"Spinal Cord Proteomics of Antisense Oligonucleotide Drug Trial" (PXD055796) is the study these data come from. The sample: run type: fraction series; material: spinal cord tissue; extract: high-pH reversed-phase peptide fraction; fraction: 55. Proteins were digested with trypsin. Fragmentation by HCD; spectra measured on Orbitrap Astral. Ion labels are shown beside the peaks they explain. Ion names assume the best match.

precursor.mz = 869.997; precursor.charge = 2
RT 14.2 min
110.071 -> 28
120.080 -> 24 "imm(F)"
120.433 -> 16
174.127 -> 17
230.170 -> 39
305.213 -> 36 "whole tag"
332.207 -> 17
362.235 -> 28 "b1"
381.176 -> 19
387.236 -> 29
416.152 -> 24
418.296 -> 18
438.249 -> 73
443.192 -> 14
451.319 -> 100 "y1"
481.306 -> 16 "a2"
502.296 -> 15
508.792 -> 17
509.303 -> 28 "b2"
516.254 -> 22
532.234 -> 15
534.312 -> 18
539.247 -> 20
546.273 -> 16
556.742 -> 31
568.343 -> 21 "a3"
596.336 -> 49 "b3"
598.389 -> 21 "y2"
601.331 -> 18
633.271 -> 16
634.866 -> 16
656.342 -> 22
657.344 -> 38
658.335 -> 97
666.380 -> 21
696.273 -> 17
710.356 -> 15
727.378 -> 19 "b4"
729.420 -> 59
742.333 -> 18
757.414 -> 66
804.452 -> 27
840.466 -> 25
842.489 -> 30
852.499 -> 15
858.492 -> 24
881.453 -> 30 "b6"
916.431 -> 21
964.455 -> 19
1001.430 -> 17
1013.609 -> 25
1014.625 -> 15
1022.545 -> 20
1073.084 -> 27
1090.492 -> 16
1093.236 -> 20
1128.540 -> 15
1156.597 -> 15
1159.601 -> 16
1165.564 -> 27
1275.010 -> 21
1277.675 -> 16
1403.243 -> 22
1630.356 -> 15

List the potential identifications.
{"[+304.2071]-GFSMPGFLFK[+304.2071]": 0.99}

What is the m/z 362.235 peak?
The peak at m/z 362.235 is b1: the first residue (G), charge 1+.

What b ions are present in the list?
b1, b2, b3, b4 and b6.

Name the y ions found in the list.
y1 and y2.

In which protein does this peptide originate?
Triple functional domain protein (TRIO, O75962), residues 2206 to 2215.